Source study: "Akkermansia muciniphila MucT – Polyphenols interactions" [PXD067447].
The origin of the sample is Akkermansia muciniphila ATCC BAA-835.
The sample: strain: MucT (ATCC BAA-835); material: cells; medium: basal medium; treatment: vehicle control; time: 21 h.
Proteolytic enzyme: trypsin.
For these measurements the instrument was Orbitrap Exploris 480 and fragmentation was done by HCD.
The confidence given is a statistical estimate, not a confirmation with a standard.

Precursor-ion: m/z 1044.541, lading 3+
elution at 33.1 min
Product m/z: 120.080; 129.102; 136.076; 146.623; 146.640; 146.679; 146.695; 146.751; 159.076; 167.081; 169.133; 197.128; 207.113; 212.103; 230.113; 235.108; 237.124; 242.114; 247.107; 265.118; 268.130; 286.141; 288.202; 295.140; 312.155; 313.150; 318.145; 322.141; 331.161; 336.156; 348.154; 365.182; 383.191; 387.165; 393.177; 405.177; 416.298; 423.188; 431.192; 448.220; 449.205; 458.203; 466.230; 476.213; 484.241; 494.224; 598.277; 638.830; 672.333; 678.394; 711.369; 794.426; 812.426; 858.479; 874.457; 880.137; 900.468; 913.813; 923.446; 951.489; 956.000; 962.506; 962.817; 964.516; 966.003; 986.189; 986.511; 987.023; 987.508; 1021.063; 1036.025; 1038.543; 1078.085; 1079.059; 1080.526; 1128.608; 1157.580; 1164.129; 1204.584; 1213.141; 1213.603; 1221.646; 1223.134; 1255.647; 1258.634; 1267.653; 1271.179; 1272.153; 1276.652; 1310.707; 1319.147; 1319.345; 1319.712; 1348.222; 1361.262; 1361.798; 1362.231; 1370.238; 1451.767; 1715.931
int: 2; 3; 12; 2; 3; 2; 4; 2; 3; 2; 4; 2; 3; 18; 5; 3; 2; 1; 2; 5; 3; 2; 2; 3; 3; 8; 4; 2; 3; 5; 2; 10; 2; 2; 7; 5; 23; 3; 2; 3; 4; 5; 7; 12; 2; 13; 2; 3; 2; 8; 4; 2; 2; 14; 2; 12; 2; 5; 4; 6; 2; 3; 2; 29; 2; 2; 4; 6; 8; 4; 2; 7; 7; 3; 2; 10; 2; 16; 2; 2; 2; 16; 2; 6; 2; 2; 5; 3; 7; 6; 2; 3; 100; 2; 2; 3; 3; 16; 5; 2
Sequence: ASAYTPVDATNIPDGRILPVEGTDFDLRK (confidence 0.99)
Formula: C138H219N37O46 | Monoisotopic mass: 3130.5935 Da | Matched intensity: 73% | Species: Akkermansia muciniphila | Precursor neutral mass: 3130.601 Da | Stretches of unproven order: A1-S2, P13-D14, G15-L18, P19-V20, G22-D24, F25-D26, L27-K29
Ion assignments: 416.298 is y3; 678.394 is y5; 951.489 is y8; 1080.526 is y9; 1276.652 is y11; 638.830 is y11(2+); 1715.931 is y15; 858.479 is y15(2+); 964.516 is y17(2+); 1021.063 is y18(2+); 1078.085 is y19(2+); 1128.608 is y20(2+); 1164.129 is y21(2+); 1221.646 is y22(2+); 1271.179 is y23(2+); 1319.712 is y24(2+); 1370.238 is y25(2+); 1451.767 is y26(2+); 159.076 is b2; 230.113 is b3; 393.177 is b4; 494.224 is b5; 1204.584 is b12; 129.102 is y1-H2O; 1258.634 is y11-H2O; 956.000 is y17-NH3(2+); 1213.141 is y22-NH3(2+); 1310.707 is y24-H2O(2+); 212.103 is b3-H2O; 476.213 is b5-H2O; 672.333 is b7-H2O; 365.182 is a4; 466.230 is a5; 1038.543 is precursor-H2O(3+); 169.133 is int PV-CO; 197.128 is int PV; 207.113 is int AY-CO; 235.108 is int AY; 237.124 is int YT-CO; 247.107 is int YT-H2O; 265.118 is int YT; 286.141 is int VDA; 312.155 is int PVD; 318.145 is int AYT-H2O; 322.141 is int SAY; 336.156 is int AYT; 383.191 is int PVDA; 423.188 is int SAYT; 484.241 is int PVDAT; 120.080 is imm(F); 136.076 is imm(Y)